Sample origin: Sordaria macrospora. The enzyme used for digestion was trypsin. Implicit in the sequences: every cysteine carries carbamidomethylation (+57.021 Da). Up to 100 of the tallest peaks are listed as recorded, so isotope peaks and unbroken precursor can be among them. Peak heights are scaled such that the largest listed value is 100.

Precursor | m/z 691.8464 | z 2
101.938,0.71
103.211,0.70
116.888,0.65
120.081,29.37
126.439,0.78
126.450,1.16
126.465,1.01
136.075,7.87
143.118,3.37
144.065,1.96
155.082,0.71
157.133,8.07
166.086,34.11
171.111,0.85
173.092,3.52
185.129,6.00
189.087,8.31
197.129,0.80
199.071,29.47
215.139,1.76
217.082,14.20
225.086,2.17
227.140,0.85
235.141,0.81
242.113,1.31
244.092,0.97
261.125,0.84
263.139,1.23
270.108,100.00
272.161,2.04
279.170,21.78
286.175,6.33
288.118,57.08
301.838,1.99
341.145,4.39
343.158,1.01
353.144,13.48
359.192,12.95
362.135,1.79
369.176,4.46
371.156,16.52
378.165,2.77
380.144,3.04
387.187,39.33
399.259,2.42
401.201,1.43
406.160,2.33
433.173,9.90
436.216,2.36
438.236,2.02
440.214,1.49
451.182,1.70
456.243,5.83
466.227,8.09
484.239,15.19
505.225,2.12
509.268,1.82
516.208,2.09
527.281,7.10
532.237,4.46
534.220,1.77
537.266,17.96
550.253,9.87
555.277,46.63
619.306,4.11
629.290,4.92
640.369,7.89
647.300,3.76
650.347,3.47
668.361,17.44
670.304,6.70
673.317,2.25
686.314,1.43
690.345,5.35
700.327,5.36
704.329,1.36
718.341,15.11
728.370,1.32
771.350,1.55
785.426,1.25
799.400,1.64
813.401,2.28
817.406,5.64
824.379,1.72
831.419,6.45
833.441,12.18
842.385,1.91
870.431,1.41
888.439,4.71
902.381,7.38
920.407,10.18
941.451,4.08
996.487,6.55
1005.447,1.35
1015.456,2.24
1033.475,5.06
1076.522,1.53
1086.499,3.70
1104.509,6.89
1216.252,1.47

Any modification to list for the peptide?
None to report.

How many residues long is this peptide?
The peptide has 13 residues.

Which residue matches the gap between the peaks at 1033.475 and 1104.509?
The step is 71.034; alanine (A) has residue mass 71.037 and matches it.

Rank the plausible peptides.
DTAVYPGDTLAIF (prob. 0.99)

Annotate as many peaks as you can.
270.108	b3-H2O
288.118	b3
555.277	int(PGDTLA)
387.187	b4
166.086	y1
199.071	b2-H2O
120.081	imm(F)
279.170	y2
371.156	int(PGDT)
484.239	int(PGDTL)
217.082	b2
359.192	a4
833.441	y8
920.407	b9
433.173	int(YPGD)
550.253	b5
189.087	a2
157.133	int(LA-CO)
136.075	imm(Y)
902.381	b9-H2O
1104.509	b11
996.487	y9
286.175	int(TLA)
185.129	int(LA)
1033.475	b10
629.290	b6-H2O
532.237	b5-H2O
369.176	b4-H2O
619.306	a6
647.300	b6
1086.499	b11-H2O
173.092	int(TA)
143.118	int(AV-CO)
399.259	int(TLAI)
1015.456	b10-H2O
272.161	int(TAV)
215.139	int(TL)
1076.522	a11
401.201	int(DTLA)
686.314	b7-H2O
704.329	b7
263.139	int(VY)
171.111	int(AV)
261.125	int(YP)
197.129	int(TL-H2O)
155.082	int(PG)

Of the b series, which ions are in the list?
b2, b3, b4, b5, b6, b7, b9, b10 and b11.